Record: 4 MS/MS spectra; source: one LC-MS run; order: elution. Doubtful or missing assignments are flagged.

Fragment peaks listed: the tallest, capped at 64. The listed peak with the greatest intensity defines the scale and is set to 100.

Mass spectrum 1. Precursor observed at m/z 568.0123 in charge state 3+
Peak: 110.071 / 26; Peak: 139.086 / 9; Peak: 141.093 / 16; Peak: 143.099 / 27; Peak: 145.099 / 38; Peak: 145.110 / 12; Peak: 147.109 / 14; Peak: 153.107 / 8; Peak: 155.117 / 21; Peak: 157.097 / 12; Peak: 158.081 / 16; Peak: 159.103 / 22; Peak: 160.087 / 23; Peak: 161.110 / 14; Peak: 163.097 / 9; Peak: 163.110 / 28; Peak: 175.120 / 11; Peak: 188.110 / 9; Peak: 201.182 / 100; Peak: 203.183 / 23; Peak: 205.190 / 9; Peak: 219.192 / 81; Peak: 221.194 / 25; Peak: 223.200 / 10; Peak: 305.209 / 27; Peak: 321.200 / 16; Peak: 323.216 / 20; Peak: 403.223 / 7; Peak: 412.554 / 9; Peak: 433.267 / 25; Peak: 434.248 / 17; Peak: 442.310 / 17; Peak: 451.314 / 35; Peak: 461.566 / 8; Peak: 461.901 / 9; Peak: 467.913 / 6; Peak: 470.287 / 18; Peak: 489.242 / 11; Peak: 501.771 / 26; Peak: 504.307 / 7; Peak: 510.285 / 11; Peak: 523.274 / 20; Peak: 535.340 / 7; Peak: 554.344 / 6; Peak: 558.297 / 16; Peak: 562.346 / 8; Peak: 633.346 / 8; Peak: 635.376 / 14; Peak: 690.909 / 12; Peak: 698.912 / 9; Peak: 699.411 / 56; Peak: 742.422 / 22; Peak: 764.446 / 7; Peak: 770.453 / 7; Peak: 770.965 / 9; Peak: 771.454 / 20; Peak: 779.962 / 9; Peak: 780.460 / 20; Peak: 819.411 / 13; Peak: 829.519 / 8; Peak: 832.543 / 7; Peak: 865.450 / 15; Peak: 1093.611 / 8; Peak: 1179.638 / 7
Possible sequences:
1) [iTRAQ8plex]-QAEGEK[iTRAQ8plex]K[iTRAQ8plex]: 65%
Measured neutral mass: 1701.015 Da
Identified fragments:
Peak: 110.071 / 26 ?; Peak: 139.086 / 9 ?; Peak: 141.093 / 16 ?; Peak: 143.099 / 27 ?; Peak: 145.099 / 38 ?; Peak: 145.110 / 12 ?; Peak: 147.109 / 14 ?; Peak: 153.107 / 8 ?; Peak: 155.117 / 21 ?; Peak: 157.097 / 12 ?; Peak: 158.081 / 16 ?; Peak: 159.103 / 22 ?; Peak: 160.087 / 23 ?; Peak: 161.110 / 14 ?; Peak: 163.097 / 9 ?; Peak: 163.110 / 28 ?; Peak: 175.120 / 11 ?; Peak: 188.110 / 9 ?; Peak: 201.182 / 100 ?; Peak: 203.183 / 23 ?; Peak: 205.190 / 9 ?; Peak: 219.192 / 81 ?; Peak: 221.194 / 25 ?; Peak: 223.200 / 10 ?; Peak: 305.209 / 27 intact tag; Peak: 321.200 / 16 ?; Peak: 323.216 / 20 ?; Peak: 403.223 / 7 ?; Peak: 412.554 / 9 ?; Peak: 433.267 / 25 b1; Peak: 434.248 / 17 ?; Peak: 442.310 / 17 y2^2; Peak: 451.314 / 35 y1; Peak: 461.566 / 8 ?; Peak: 461.901 / 9 ?; Peak: 467.913 / 6 ?; Peak: 470.287 / 18 ?; Peak: 489.242 / 11 ?; Peak: 501.771 / 26 ?; Peak: 504.307 / 7 b2; Peak: 510.285 / 11 ?; Peak: 523.274 / 20 ?; Peak: 535.340 / 7 y4^2; Peak: 554.344 / 6 ?; Peak: 558.297 / 16 ?; Peak: 562.346 / 8 ?; Peak: 633.346 / 8 b3; Peak: 635.376 / 14 y6^2; Peak: 690.909 / 12 ?; Peak: 698.912 / 9 ?; Peak: 699.411 / 56 ?; Peak: 742.422 / 22 ?; Peak: 764.446 / 7 ?; Peak: 770.453 / 7 ?; Peak: 770.965 / 9 ?; Peak: 771.454 / 20 ?; Peak: 779.962 / 9 ?; Peak: 780.460 / 20 ?; Peak: 819.411 / 13 b5; Peak: 829.519 / 8 ?; Peak: 832.543 / 7 ?; Peak: 865.450 / 15 ?; Peak: 1093.611 / 8 ?; Peak: 1179.638 / 7 ?

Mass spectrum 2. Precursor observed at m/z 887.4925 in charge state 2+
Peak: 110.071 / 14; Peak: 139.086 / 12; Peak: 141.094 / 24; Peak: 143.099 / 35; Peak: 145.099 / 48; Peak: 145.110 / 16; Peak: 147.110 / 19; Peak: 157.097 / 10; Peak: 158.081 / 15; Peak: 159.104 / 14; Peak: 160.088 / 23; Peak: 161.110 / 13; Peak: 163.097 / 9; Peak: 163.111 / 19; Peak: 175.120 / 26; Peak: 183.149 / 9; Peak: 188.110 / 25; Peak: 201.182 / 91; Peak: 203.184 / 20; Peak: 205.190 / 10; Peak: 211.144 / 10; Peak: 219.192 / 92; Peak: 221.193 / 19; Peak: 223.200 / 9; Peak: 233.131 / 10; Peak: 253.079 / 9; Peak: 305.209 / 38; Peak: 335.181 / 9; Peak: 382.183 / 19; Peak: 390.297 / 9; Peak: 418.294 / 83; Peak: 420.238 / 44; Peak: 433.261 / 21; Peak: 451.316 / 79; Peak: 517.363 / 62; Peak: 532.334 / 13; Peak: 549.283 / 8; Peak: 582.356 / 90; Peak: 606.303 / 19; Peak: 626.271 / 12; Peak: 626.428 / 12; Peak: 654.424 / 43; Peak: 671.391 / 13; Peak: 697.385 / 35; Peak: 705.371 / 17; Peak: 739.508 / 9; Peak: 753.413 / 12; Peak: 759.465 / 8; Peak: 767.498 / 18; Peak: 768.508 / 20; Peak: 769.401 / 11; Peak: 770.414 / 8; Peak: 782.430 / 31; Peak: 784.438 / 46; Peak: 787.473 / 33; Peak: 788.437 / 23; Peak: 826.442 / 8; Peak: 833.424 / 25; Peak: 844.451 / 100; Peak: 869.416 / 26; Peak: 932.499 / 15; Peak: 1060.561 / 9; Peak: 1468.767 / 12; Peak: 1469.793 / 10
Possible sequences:
1) [iTRAQ8plex]-DEGVQVQFDK[iTRAQ8plex] selected as M+1: 90%
PTMs: an iTRAQ 8-plex tag on the N-terminus and an iTRAQ 8-plex tag on K10
Chemical formula: C64[13C]14H125N19[15N]2O25
Monoisotopic mass: 1771.9566 Da
Species: Penaeus vannamei
Measured neutral mass: 1772.970 Da (M+1 peak)
Order not fixed by the main ion series: F8-D9
Identified fragments:
Peak: 110.071 / 14 ?; Peak: 139.086 / 12 ?; Peak: 141.094 / 24 ?; Peak: 143.099 / 35 ?; Peak: 145.099 / 48 ?; Peak: 145.110 / 16 ?; Peak: 147.110 / 19 ?; Peak: 157.097 / 10 ?; Peak: 158.081 / 15 ?; Peak: 159.104 / 14 ?; Peak: 160.088 / 23 ?; Peak: 161.110 / 13 ?; Peak: 163.097 / 9 ?; Peak: 163.111 / 19 ?; Peak: 175.120 / 26 ?; Peak: 183.149 / 9 ?; Peak: 188.110 / 25 ?; Peak: 201.182 / 91 ?; Peak: 203.184 / 20 ?; Peak: 205.190 / 10 ?; Peak: 211.144 / 10 ?; Peak: 219.192 / 92 ?; Peak: 221.193 / 19 ?; Peak: 223.200 / 9 ?; Peak: 233.131 / 10 ?; Peak: 253.079 / 9 ?; Peak: 305.209 / 38 ?; Peak: 335.181 / 9 ?; Peak: 382.183 / 19 ?; Peak: 390.297 / 9 ?; Peak: 418.294 / 83 ?; Peak: 420.238 / 44 b1; Peak: 433.261 / 21 ?; Peak: 451.316 / 79 y1; Peak: 517.363 / 62 ?; Peak: 532.334 / 13 ?; Peak: 549.283 / 8 b2; Peak: 582.356 / 90 ?; Peak: 606.303 / 19 b3; Peak: 626.271 / 12 ?; Peak: 626.428 / 12 ?; Peak: 654.424 / 43 ?; Peak: 671.391 / 13 ?; Peak: 697.385 / 35 ?; Peak: 705.371 / 17 b4; Peak: 739.508 / 9 ?; Peak: 753.413 / 12 ?; Peak: 759.465 / 8 ?; Peak: 767.498 / 18 ?; Peak: 768.508 / 20 ?; Peak: 769.401 / 11 ?; Peak: 770.414 / 8 ?; Peak: 782.430 / 31 ?; Peak: 784.438 / 46 ?; Peak: 787.473 / 33 ?; Peak: 788.437 / 23 ?; Peak: 826.442 / 8 ?; Peak: 833.424 / 25 b5; Peak: 844.451 / 100 ?; Peak: 869.416 / 26 ?; Peak: 932.499 / 15 b6; Peak: 1060.561 / 9 b7; Peak: 1468.767 / 12 ?; Peak: 1469.793 / 10 ?

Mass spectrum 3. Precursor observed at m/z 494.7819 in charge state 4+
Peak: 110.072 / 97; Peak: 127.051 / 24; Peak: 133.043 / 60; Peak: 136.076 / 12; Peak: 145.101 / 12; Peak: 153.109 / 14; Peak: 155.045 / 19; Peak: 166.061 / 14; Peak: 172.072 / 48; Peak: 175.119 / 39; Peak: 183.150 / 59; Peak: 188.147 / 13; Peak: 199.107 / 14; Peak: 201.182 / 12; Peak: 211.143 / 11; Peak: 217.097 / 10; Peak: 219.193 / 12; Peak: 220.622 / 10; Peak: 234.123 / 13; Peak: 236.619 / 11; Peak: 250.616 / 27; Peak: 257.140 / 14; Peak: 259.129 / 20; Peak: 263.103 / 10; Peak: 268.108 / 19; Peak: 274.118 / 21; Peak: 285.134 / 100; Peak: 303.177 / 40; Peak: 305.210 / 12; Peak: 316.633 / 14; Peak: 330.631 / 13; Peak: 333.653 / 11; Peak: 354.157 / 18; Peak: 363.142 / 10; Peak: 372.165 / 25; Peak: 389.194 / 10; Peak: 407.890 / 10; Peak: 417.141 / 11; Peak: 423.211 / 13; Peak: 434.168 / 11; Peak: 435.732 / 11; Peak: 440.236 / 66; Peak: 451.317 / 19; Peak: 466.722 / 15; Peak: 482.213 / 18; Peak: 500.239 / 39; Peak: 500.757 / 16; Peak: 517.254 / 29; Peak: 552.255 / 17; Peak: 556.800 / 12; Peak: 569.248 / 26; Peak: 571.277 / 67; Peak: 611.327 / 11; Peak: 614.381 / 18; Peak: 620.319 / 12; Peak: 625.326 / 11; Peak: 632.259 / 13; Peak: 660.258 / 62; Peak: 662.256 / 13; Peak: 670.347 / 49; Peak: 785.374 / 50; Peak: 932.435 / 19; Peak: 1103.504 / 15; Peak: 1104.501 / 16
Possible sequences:
1) [iTRAQ8plex]-EEGLHELHIK[iTRAQ8plex]Y: 35%
Measured neutral mass: 1975.098 Da
Identified fragments:
Peak: 110.072 / 97 immonium H; Peak: 127.051 / 24 ?; Peak: 133.043 / 60 ?; Peak: 136.076 / 12 immonium Y; Peak: 145.101 / 12 ?; Peak: 153.109 / 14 ?; Peak: 155.045 / 19 ?; Peak: 166.061 / 14 ?; Peak: 172.072 / 48 ?; Peak: 175.119 / 39 ?; Peak: 183.150 / 59 ?; Peak: 188.147 / 13 ?; Peak: 199.107 / 14 ?; Peak: 201.182 / 12 ?; Peak: 211.143 / 11 ?; Peak: 217.097 / 10 ?; Peak: 219.193 / 12 ?; Peak: 220.622 / 10 ?; Peak: 234.123 / 13 ?; Peak: 236.619 / 11 ?; Peak: 250.616 / 27 ?; Peak: 257.140 / 14 ?; Peak: 259.129 / 20 ?; Peak: 263.103 / 10 ?; Peak: 268.108 / 19 ?; Peak: 274.118 / 21 ?; Peak: 285.134 / 100 ?; Peak: 303.177 / 40 ?; Peak: 305.210 / 12 intact tag; Peak: 316.633 / 14 ?; Peak: 330.631 / 13 ?; Peak: 333.653 / 11 ?; Peak: 354.157 / 18 ?; Peak: 363.142 / 10 ?; Peak: 372.165 / 25 ?; Peak: 389.194 / 10 ?; Peak: 407.890 / 10 ?; Peak: 417.141 / 11 ?; Peak: 423.211 / 13 ?; Peak: 434.168 / 11 ?; Peak: 435.732 / 11 b5^2; Peak: 440.236 / 66 ?; Peak: 451.317 / 19 ?; Peak: 466.722 / 15 ?; Peak: 482.213 / 18 ?; Peak: 500.239 / 39 ?; Peak: 500.757 / 16 ?; Peak: 517.254 / 29 ?; Peak: 552.255 / 17 ?; Peak: 556.800 / 12 b7^2; Peak: 569.248 / 26 ?; Peak: 571.277 / 67 ?; Peak: 611.327 / 11 ?; Peak: 614.381 / 18 y2; Peak: 620.319 / 12 b3; Peak: 625.326 / 11 b8^2; Peak: 632.259 / 13 ?; Peak: 660.258 / 62 ?; Peak: 662.256 / 13 ?; Peak: 670.347 / 49 ?; Peak: 785.374 / 50 ?; Peak: 932.435 / 19 ?; Peak: 1103.504 / 15 ?; Peak: 1104.501 / 16 ?

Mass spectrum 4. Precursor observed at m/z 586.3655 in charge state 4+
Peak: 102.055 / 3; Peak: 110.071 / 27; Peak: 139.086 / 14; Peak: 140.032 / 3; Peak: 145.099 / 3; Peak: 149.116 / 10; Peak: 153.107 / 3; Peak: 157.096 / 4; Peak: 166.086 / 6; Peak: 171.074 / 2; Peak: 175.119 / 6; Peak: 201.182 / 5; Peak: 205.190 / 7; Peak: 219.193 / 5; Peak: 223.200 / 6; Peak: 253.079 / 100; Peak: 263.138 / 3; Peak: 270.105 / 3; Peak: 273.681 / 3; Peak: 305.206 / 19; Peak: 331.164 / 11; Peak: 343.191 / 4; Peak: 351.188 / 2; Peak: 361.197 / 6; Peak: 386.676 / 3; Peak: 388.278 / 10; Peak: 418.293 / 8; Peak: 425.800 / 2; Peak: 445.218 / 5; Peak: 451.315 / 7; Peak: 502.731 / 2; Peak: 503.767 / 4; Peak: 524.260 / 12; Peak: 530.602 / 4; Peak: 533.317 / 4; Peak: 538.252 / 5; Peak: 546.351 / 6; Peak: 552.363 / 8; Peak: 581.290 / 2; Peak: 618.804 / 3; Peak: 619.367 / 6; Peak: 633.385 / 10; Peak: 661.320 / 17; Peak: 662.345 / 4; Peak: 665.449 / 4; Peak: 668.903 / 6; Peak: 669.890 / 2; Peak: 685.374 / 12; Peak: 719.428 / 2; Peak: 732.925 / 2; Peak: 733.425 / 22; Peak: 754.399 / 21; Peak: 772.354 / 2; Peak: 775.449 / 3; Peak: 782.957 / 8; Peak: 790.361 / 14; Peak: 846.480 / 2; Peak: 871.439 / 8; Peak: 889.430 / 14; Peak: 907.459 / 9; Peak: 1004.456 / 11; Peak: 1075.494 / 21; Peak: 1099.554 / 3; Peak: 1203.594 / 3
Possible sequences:
1) [iTRAQ8plex]-K[iTRAQ8plex]ISVNDAEVILTK[iTRAQ8plex]: 90%
PTMs: an iTRAQ 8-plex tag on the N-terminus, an iTRAQ 8-plex tag on K1 and an iTRAQ 8-plex tag on K13
Chemical formula: C84[13C]21H184N25[15N]3O30
Monoisotopic mass: 2341.4349 Da
Measured neutral mass: 2341.433 Da
Peptide ends: one end was not made by the enzyme
Order not fixed by the main ion series: K1-I2, S3-D6
Identified fragments:
Peak: 102.055 / 3 immonium E; Peak: 110.071 / 27 ?; Peak: 139.086 / 14 ?; Peak: 140.032 / 3 ?; Peak: 145.099 / 3 ?; Peak: 149.116 / 10 ?; Peak: 153.107 / 3 ?; Peak: 157.096 / 4 ?; Peak: 166.086 / 6 ?; Peak: 171.074 / 2 ?; Peak: 175.119 / 6 ?; Peak: 201.182 / 5 ?; Peak: 205.190 / 7 ?; Peak: 219.193 / 5 ?; Peak: 223.200 / 6 ?; Peak: 253.079 / 100 ?; Peak: 263.138 / 3 ?; Peak: 270.105 / 3 ?; Peak: 273.681 / 3 ?; Peak: 305.206 / 19 ?; Peak: 331.164 / 11 ?; Peak: 343.191 / 4 ?; Peak: 351.188 / 2 ?; Peak: 361.197 / 6 ?; Peak: 386.676 / 3 ?; Peak: 388.278 / 10 ?; Peak: 418.293 / 8 ?; Peak: 425.800 / 2 b2^2; Peak: 445.218 / 5 ?; Peak: 451.315 / 7 y1; Peak: 502.731 / 2 ?; Peak: 503.767 / 4 ?; Peak: 524.260 / 12 ?; Peak: 530.602 / 4 ?; Peak: 533.317 / 4 ?; Peak: 538.252 / 5 ?; Peak: 546.351 / 6 ?; Peak: 552.363 / 8 y2; Peak: 581.290 / 2 ?; Peak: 618.804 / 3 ?; Peak: 619.367 / 6 ?; Peak: 633.385 / 10 b6^2; Peak: 661.320 / 17 ?; Peak: 662.345 / 4 ?; Peak: 665.449 / 4 y3; Peak: 668.903 / 6 b7^2; Peak: 669.890 / 2 ?; Peak: 685.374 / 12 ?; Peak: 719.428 / 2 ?; Peak: 732.925 / 2 ?; Peak: 733.425 / 22 b8^2; Peak: 754.399 / 21 ?; Peak: 772.354 / 2 ?; Peak: 775.449 / 3 ?; Peak: 782.957 / 8 b9^2; Peak: 790.361 / 14 ?; Peak: 846.480 / 2 ?; Peak: 871.439 / 8 ?; Peak: 889.430 / 14 ?; Peak: 907.459 / 9 ?; Peak: 1004.456 / 11 ?; Peak: 1075.494 / 21 ?; Peak: 1099.554 / 3 ?; Peak: 1203.594 / 3 ?

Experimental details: Organism: Penaeus vannamei. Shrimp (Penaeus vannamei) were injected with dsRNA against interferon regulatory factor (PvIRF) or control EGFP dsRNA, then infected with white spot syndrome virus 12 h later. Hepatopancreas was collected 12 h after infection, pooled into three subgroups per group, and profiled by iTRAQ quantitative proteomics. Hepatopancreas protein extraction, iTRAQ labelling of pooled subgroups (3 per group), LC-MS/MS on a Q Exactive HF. Recorded for this sample: material: hepatopancreas; treatment: white spot syndrome virus infection; time: 12 h post infection. Cleaved with trypsin. The measurements were made on Q Exactive HF.